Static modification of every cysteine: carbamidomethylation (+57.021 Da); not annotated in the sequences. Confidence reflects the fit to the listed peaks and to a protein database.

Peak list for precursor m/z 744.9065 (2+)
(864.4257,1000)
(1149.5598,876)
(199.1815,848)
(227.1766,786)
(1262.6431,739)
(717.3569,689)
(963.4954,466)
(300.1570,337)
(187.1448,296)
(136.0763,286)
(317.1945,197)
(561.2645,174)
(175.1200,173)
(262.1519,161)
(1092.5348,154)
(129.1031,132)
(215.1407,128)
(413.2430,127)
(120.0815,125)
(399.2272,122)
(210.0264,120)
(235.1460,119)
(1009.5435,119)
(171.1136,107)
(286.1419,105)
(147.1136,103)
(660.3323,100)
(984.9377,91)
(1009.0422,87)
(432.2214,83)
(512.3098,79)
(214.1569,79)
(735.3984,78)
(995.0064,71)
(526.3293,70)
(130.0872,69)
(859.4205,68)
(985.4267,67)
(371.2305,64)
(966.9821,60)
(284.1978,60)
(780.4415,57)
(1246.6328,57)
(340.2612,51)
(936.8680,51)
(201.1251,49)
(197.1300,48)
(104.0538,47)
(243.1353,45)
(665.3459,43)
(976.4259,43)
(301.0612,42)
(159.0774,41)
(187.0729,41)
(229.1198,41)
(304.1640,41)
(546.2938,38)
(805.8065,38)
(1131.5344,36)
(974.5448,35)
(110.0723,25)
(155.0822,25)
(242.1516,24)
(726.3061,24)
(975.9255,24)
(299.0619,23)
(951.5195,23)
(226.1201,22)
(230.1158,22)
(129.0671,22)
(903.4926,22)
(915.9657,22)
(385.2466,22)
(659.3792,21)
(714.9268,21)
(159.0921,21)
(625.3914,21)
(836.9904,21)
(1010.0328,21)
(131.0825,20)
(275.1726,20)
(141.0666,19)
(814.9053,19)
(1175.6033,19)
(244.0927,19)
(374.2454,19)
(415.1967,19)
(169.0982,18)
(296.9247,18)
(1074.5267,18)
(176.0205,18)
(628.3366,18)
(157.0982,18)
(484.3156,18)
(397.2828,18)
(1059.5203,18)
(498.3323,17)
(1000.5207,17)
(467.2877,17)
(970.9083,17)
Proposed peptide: LILGEVFGVEDAAR
ID confidence: 50%
Other possibilities: LIIGEVFGVEDAAR 50%
Mass alone cannot separate the I and L versions.
Fragment matches, assuming the first: immonium F = 120.0815 | internal-GV-CO = 129.1031 | internal-GV = 157.0982 | internal-GE-CO = 159.0774 | internal-LG = 171.1136 | y1 = 175.1200 | internal-GE = 187.0729 | a2 = 199.1815 | internal-EV-CO = 201.1251 | b2 = 227.1766 | internal-EV = 229.1198 | internal-ILG = 284.1978 | internal-GEV = 286.1419 | internal-LGE = 300.1570 | y3 = 317.1945 | b3 = 340.2612 | b4 = 397.2828 | internal-LGEV = 399.2272 | internal-ILGE = 413.2430 | y4-NH3 = 415.1967 | y4 = 432.2214 | a5 = 498.3323 | b5 = 526.3293 | y5 = 561.2645 | b6 = 625.3914 | y6 = 660.3323 | y7 = 717.3569 | y8 = 864.4257 | y9 = 963.4954 | y10-H2O = 1074.5267 | y10 = 1092.5348 | y11 = 1149.5598 | y12 = 1262.6431

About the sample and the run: The protease used was trypsin. Acquired on Q Exactive.